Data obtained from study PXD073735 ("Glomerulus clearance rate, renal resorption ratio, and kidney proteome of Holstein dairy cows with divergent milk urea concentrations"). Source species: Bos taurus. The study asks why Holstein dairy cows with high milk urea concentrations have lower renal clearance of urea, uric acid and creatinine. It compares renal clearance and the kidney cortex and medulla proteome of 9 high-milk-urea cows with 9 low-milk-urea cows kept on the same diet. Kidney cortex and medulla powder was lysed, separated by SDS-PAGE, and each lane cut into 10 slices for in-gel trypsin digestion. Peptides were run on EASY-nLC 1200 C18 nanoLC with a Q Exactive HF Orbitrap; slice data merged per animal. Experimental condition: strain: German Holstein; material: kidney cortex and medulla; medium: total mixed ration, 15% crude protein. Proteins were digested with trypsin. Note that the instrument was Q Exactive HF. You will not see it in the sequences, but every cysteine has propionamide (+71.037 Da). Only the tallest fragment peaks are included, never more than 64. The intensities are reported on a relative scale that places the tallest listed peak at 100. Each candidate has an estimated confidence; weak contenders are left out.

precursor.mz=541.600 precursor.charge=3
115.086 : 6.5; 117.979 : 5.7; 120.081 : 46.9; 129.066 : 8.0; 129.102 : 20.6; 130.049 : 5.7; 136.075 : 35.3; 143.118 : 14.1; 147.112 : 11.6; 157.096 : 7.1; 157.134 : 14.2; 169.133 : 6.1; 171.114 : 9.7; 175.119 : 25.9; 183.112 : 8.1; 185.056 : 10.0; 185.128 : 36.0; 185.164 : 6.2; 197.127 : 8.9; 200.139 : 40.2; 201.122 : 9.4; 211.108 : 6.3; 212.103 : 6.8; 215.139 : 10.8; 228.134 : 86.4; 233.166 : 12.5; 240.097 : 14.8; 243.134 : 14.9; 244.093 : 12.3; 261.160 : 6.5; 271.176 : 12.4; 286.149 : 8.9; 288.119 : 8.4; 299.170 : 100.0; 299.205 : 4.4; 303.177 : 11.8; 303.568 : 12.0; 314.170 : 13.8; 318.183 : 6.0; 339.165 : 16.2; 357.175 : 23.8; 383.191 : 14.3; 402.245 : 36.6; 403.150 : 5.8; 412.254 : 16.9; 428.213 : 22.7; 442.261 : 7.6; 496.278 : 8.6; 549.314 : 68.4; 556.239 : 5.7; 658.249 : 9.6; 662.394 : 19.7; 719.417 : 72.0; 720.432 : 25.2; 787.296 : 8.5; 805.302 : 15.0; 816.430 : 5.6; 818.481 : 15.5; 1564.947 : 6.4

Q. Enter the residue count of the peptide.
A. 14 residues.

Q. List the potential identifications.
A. EQMSEAEVGLFVQR (high, 99%)

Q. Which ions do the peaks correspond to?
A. {"175.12": "y1", "303.18": "y2", "402.25": "y3", "549.31": "y4", "662.39": "y5", "719.42": "y6", "818.48": "y7", "805.30": "b7", "286.15": "y2-17", "240.10": "b2-18", "658.25": "b6-18", "787.30": "b7-18", "288.12": "int SEA", "318.18": "int GLF", "357.18": "int AEVG", "120.08": "immonium F"}

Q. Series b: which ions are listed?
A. b7.